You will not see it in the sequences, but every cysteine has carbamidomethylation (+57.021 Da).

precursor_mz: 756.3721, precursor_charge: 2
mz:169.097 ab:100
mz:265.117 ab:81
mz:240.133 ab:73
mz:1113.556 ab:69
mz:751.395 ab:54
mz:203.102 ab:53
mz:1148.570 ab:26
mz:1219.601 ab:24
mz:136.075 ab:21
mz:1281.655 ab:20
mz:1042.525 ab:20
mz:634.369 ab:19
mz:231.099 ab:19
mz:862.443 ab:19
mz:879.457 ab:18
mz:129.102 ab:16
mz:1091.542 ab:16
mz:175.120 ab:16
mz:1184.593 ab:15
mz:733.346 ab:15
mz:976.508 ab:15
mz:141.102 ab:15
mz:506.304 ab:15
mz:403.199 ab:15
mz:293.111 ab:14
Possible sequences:
1. TEPAAYQALDAFSK [good, 90%]
Mods: none; Theoretical neutral mass: 1510.7304 Da; Mass error: -0.5 ppm; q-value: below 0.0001
Explained peaks: y1-18 (129.102), imm. Y (136.075), int PA-28 (141.102), int PA (169.097), a2 (203.102), b2 (231.099), int PAA (240.133), int PAAY (403.199), y7 (751.395), y8-17 (862.443), y8 (879.457), y9 (1042.525), y10 (1113.556), y11 (1184.593), y12 (1281.655)

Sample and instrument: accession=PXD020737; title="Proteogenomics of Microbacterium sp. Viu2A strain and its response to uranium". Sample from Microbacterium sp. Experimental condition: strain: Viu2A. The enzyme used for digestion was trypsin. The data come from Q Exactive HF.